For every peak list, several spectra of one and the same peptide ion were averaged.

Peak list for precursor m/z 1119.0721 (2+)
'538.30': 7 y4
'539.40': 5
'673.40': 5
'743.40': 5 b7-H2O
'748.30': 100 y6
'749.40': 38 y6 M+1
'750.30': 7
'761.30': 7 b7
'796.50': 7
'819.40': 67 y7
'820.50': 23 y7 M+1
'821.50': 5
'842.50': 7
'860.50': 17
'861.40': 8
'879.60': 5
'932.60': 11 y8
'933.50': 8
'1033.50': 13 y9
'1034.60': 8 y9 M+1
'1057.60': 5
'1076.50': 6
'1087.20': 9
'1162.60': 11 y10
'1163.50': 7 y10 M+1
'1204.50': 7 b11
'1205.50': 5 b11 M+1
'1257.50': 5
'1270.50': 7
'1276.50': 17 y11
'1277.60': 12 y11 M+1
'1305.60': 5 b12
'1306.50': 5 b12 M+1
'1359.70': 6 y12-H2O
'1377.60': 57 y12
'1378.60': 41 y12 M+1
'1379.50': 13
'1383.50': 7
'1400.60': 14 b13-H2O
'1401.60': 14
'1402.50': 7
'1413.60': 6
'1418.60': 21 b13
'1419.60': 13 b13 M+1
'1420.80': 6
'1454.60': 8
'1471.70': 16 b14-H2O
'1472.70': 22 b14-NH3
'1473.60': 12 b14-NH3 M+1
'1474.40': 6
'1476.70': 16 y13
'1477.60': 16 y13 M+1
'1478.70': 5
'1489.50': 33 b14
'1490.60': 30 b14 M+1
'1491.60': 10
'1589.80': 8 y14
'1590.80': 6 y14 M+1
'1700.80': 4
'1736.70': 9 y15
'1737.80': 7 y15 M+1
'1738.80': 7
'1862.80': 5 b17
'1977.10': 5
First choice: SGEQVM(+15.99)LVTNETLAPLYLDK
How sure: secure, 99%
Elemental formula: C98H161N23O34S
Calculated monoisotopic mass: 2236.1297 Da
Matched intensity: 77%
Bond coverage: 12 of 19
Stretches of unproven order: S1-V5, P15-L16, L18-K20

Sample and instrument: Source species: Escherichia coli. Fragmentation mode: CID. Expect fragment mass errors of up to 0.5 m/z.